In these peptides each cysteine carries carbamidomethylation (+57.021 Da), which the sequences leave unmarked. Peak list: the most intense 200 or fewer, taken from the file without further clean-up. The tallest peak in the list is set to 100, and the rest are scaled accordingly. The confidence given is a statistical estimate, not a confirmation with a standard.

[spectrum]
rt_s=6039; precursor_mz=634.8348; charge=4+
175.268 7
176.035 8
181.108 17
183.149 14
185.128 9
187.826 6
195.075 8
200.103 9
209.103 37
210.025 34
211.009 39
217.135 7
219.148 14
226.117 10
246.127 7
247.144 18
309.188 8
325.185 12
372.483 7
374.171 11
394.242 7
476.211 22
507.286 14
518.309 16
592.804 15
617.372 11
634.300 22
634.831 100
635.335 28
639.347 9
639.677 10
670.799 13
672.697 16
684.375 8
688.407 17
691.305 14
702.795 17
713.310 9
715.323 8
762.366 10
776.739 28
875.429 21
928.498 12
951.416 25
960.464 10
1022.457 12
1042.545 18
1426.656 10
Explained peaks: y(4) 518.309; y(5) +V 617.372; y(5)^2 309.188; y(6) +A 688.407; y(7)^2 +V 394.242; y(9)^2 +PE 507.286; y(16)^2 928.498; y(18)^2 +EV 1042.545; y(20)^3 +PF 776.739; b(2) +HA 209.103; b(11)^2 639.347; b(13)^2 +DM 762.366; b(15)^2 +PE 875.429; b(17)^2 +VA 960.464; a(2) 181.108; prec^4 634.831; int PFE 374.171
Best candidate: HAPFEVQQLRADMPEVAVKNTR, probability 0.90
Chemical formula: C110H178N34O33S; Monoisotopic mass: 2535.3016 Da; Precursor error: +3.3 ppm; Intensity explained: 44%; Precursor neutral mass: 2535.310 Da; Residues whose order the peaks leave open: H1-A2, P3-F4, E5-V6, Q7-A11, D12-M13, P14-E15, K19-R22

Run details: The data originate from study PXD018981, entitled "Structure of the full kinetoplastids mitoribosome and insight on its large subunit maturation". The study covers Leishmania tarentolae and Trypanosoma cruzi cruzi. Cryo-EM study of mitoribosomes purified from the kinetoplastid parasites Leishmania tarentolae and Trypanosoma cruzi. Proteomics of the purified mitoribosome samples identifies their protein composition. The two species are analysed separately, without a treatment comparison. Proteolytic enzyme: trypsin. Run on Q Exactive.